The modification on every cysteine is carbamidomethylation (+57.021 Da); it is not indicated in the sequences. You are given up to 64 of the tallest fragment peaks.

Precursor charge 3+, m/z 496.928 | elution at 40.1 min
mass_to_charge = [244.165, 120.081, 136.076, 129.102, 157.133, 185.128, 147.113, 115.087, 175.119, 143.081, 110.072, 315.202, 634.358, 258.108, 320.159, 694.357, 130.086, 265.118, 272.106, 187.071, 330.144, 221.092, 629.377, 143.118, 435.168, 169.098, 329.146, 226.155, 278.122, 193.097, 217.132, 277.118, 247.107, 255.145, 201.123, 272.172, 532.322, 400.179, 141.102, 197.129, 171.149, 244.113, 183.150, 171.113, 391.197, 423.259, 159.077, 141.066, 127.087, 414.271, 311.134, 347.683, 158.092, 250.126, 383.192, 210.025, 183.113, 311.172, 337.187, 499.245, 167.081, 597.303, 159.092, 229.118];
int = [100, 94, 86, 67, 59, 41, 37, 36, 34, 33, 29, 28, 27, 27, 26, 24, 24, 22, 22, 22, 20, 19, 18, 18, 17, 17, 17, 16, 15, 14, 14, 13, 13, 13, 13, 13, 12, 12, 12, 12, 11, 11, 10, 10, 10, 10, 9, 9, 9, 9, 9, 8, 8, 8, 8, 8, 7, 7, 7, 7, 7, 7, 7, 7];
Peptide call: AAAN(deam)AVEGAVGYVAPK
Match probability: 98%
Modified residues: deamidation on N4
Monoisotopic mass: 1487.7620 Da
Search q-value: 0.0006
Observed mass: 1487.762 Da
Stretches of unproven order: A3-N4, E7-V10, G11-Y12
Interpreted peaks:
ion	m/z
y1	147.113
y2	244.165
y3	315.202
y4	414.271
y6	634.358
b2	143.081
b4	329.146
b5	400.179
b6	499.245
y1-H2O	129.102
y1-NH3	130.086
y2-H2O	226.155
b4-H2O	311.134
a2	115.087
int(AAN(deam))	258.108
int(VGY)	320.159
int(AVGY)	391.197
immonium Y	136.076

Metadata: enzyme=trypsin. MS2 fragmentation method: HCD.